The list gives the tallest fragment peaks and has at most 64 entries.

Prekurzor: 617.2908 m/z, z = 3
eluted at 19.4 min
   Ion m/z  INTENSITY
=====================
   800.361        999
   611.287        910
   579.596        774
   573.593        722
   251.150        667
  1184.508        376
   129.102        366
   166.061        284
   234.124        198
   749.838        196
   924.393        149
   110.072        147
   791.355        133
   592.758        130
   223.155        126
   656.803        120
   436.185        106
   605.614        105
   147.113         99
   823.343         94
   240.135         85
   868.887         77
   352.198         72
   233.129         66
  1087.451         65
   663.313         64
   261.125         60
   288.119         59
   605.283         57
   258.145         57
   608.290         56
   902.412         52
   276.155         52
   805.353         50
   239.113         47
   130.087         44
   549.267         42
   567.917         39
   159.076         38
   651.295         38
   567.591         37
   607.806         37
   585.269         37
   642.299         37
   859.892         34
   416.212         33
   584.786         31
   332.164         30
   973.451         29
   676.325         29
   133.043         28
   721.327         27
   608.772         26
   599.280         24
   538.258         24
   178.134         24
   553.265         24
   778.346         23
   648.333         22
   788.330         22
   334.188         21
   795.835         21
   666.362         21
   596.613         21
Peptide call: IHTGEKPYTC[Carbamidomethyl]NIC[Carbamidomethyl]EK
Match confidence: 99%
Not ruled out: none in contention
PTMs: carbamidomethylation on C10 and carbamidomethylation on C13 | Molecular formula: C78H124N22O26S2 | Theoretical neutral mass: 1848.8499 Da | Cleavages seen: 14 of 14 | Measured neutral mass: 1848.851 Da
Identified fragments: y1 147.113, y2 276.155, y3 436.185, y4 549.267, y5 663.313, y5++ 332.164, y6 823.343, y7 924.393, y8 1087.451, y9 1184.508, y9++ 592.758, y10++ 656.803, y11++ 721.327, y12++ 749.838, y13++ 800.361, y14++ 868.887, y14+++ 579.596, b2 251.150, b3 352.198, b5 538.258, b6 666.362, b11++ 651.295, y1-H2O 129.102, y1-NH3 130.087, y2-H2O 258.145, y13-H2O++ 791.355, y14-H2O++ 859.892, b3-H2O 334.188, b10-H2O++ 585.269, b11-H2O++ 642.299, a2 223.155, precursor-H2O+++ 611.287, internal TG 159.076, internal PY-CO 233.129, internal HT 239.113, internal PY 261.125, internal TGE 288.119, internal TGEK 416.212, immonium H 110.072, immonium C(cam) 133.043

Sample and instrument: Fragmentation used: HCD. No biological sample was used; the peptides were synthesised.